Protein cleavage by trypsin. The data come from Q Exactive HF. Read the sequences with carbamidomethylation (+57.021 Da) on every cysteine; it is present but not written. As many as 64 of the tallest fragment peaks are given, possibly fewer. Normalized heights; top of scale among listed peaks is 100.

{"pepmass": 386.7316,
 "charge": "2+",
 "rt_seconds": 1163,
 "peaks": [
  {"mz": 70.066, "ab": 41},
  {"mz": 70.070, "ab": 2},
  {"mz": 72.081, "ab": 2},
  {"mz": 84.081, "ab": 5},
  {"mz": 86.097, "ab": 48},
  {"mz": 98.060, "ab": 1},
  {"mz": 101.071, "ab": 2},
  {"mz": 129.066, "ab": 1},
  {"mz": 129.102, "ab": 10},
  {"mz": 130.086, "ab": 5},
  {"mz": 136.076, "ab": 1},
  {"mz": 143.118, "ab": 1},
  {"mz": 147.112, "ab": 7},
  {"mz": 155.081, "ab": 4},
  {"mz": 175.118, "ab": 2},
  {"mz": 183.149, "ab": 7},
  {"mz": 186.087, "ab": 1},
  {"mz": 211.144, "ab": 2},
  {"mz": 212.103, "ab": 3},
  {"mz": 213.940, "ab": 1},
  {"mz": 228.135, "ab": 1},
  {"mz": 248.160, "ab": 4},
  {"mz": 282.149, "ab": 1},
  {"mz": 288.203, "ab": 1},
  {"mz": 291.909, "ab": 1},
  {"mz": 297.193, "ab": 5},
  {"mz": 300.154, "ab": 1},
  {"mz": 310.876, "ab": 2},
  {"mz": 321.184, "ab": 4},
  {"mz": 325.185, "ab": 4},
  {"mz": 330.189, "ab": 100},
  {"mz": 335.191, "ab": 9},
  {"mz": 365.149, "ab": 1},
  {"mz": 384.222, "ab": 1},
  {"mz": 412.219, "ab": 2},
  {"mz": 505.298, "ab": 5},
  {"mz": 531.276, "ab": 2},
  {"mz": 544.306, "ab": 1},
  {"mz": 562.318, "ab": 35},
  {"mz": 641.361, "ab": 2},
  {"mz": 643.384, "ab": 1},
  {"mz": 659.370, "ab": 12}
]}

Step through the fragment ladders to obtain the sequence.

Precursor: m/z 386.7316; charge: 2+; neutral mass: 771.449 Da.

y ladder, read from the C-terminal end, beginning with water plus a proton (19.018):
y1 147.112: +128.094 = K
y2 248.160: +101.048 = T
y3 335.191: +87.031 = S
y5 505.298: +170.107 = a gap that could be A + V, or G + L/I
y6 562.318: +57.020 = G
y7 659.370: +97.052 = P
From the last y ion up to MH+: 113.09 = L/I

Reading from the N-terminal end, the b series starts at a proton (1.007):
b2 211.144: +210.137 = a gap that could be L/I + P
b? 325.185: +114.041 = perhaps N, or G + G

The complement of y 505.298 lies 57.02 from b 325.185: G
The complement of y 335.191 lies 113.09 from b 325.185: L/I

The matching sequence is LPGGISTK, which has a calculated mass of 771.449 Da. The masses do not tell L from I, so that choice is not read from the ladders.

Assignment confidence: firm
Peak assignments: 70.066 (immonium P) | 84.081 (immonium K-NH3) | 86.097 (immonium L/I) | 129.102 (y1-H2O+) | 130.086 (y1-NH3+) | 147.112 (y1+) | 155.081 (int(PG)) | 183.149 (a2+) | 211.144 (b2+) | 212.103 (int(PGG)) | 228.135 (int(GGI)) | 248.160 (y2+) | 297.193 (a4+) | 321.184 (y7-H2O++) | 325.185 (b4+) | 330.189 (y7++) | 335.191 (y3+) | 412.219 (int(PGGIS)) | 505.298 (y5+) | 544.306 (y6-H2O+) | 562.318 (y6+) | 641.361 (y7-H2O+) | 659.370 (y7+)